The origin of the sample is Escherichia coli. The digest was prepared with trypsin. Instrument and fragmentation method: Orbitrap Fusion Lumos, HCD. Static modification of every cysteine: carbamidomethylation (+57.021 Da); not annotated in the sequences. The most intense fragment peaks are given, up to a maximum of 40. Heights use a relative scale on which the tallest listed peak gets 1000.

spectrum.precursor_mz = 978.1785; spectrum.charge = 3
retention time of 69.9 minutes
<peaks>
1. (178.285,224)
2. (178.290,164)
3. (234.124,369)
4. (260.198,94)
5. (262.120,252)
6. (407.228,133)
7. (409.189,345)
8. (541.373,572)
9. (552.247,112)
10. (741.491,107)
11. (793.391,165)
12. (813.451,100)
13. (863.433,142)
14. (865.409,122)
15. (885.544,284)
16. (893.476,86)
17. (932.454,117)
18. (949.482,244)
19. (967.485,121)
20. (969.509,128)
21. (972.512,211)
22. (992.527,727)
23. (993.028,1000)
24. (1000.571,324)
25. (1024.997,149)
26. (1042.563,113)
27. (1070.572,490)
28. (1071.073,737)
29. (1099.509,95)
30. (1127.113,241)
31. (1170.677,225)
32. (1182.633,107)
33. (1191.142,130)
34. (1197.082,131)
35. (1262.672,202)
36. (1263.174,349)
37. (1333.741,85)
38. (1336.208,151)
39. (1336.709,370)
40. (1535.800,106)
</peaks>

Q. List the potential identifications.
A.
* NFFE[Methyl]QLGVPTHLSDYGLDGSSIPALLK, 90%

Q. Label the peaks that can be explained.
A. {"234.12": "a(2)", "260.20": "y(2)", "262.12": "b(2)", "409.19": "b(3)", "541.37": "y(5)", "552.25": "b(4)", "741.49": "y(7)", "793.39": "b(6)", "885.54": "y(9)", "893.48": "y(17)^2", "932.45": "b(8)-NH3", "949.48": "b(8)", "992.53": "y(19)^2", "993.03": "y(19)^2 13C", "1000.57": "y(10)", "1070.57": "y(21)^2", "1071.07": "y(21)^2 13C", "1127.11": "y(22)^2", "1170.68": "y(12)", "1182.63": "y(23)-NH3^2", "1191.14": "y(23)^2", "1262.67": "y(24)^2", "1263.17": "y(24)^2 13C", "1333.74": "y(13)", "1336.21": "y(25)^2", "1336.71": "y(25)^2 13C", "1535.80": "y(15)"}